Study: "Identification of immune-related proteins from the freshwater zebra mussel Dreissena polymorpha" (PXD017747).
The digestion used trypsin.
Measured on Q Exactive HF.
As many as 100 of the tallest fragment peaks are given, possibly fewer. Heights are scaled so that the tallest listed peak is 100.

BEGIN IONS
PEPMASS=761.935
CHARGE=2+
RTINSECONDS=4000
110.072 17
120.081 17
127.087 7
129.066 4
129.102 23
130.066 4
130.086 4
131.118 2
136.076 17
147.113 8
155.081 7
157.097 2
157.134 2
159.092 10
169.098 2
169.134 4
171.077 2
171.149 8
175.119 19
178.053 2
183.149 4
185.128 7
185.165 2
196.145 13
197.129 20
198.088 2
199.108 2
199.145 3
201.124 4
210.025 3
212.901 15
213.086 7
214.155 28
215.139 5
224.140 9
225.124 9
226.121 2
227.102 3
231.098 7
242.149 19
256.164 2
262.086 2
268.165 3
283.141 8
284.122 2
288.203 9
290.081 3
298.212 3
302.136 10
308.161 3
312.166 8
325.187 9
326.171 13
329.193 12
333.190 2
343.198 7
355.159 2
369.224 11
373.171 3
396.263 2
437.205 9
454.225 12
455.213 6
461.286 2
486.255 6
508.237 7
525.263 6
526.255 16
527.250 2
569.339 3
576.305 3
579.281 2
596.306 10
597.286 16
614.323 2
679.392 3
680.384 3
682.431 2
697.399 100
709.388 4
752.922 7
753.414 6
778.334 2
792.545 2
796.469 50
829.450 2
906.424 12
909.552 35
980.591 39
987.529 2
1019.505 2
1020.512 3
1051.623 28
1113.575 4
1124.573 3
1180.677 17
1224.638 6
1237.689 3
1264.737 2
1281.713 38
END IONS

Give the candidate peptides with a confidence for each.
QLTEAAIVPLGTPGR (99%)

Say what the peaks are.
internal-PG-CO 127.09, internal-PG 155.08, internal-AI-CO 157.13, internal-VP-CO 169.13, y(1) 175.12, internal-AI 185.13, internal-VP 197.13, internal-TP 199.11, internal-TE-H2O 213.09, a(2) 214.16, internal-LT 215.14, b(2)-H2O 224.14, b(2)-NH3 225.12, internal-TE 231.10, b(2) 242.15, internal-AAI 256.16, internal-PLG 268.17, internal-TEA-H2O 284.12, internal-TEA 302.14, y(3)-NH3 312.17, b(3)-H2O 325.19, b(3)-NH3 326.17, y(3) 329.19, b(3) 343.20, internal-TEAA 373.17, b(4)-H2O 454.23, b(4)-NH3 455.21, b(5)-H2O 525.26, b(5)-NH3 526.26, b(6)-H2O 596.31, b(6)-NH3 597.29, y(7)-H2O 679.39, y(7) 697.40, b(7)-H2O 709.39, parent-H2O++ 752.92, parent-NH3++ 753.41, y(8) 796.47, y(9) 909.55, y(10) 980.59, y(11) 1051.62, y(12) 1180.68, y(13) 1281.71

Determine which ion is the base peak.
The ion y(7) accounts for m/z 697.399: the last 7 residues (PLGTPGR), charge 1+.

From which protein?
Vinculin (DPMN_012852, A0A9D4N7T8), residues 481 to 495.

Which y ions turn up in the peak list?
y1, y3, y7, y8, y9, y10, y11, y12 and y13.